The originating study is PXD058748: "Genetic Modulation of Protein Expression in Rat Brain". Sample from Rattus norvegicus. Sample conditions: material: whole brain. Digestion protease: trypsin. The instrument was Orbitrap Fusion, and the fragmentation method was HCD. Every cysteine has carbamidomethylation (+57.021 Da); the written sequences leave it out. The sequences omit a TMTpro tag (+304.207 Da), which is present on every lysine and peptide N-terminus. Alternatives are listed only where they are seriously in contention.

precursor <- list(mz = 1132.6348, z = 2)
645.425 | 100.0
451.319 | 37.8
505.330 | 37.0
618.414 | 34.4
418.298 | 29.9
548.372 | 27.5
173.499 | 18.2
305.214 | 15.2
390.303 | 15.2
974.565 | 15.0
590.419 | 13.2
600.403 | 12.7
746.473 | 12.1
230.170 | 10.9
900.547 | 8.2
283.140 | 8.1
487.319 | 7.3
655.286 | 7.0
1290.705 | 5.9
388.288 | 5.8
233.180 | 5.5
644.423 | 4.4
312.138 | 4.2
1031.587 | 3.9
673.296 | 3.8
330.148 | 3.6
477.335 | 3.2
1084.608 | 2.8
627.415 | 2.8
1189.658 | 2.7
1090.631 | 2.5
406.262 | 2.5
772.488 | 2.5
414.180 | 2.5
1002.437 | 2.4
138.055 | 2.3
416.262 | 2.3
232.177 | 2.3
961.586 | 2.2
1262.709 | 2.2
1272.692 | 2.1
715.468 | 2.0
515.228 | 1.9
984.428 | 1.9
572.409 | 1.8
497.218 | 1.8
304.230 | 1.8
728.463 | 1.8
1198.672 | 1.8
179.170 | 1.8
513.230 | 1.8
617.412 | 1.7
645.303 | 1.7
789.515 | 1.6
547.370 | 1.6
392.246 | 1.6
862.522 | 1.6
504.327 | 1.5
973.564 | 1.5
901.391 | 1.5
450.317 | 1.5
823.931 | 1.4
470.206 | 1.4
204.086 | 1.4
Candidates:
#1 ISLPGQMTGTPMTPPK (99%)
Calculated monoisotopic mass: 2263.2565 Da | Precursor error: -0.7 ppm | Cleavages seen: 13 of 15 | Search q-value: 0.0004 | Taxon: Rattus norvegicus | Order not fixed by the main ion series: T8-G9, P11-M12
Peak labels:
y1 +K	451.319
y2 +P	548.372
y3 +P	645.425
y4 +T	746.473
y6 +PM	974.565
y13 2+	823.931
b1 +I	418.298
b2 +S	505.330
b3 +L	618.414
b4 +P	715.468
b5 +G	772.488
b6 +Q	900.547
b7 +M	1031.587
b9 +TG	1189.658
b10 +T	1290.705
y3-H2O	627.415
y4-H2O	728.463
b2-H2O	487.319
b3-H2O	600.403
b10-H2O	1272.692
a1	390.303
a2	477.335
a3	590.419
a10	1262.709
int. PGQ	283.140
int. TPM-H2O	312.138
int. TPM	330.148
int. PGQM	414.180
int. PGQMT	515.228
whole tag	305.214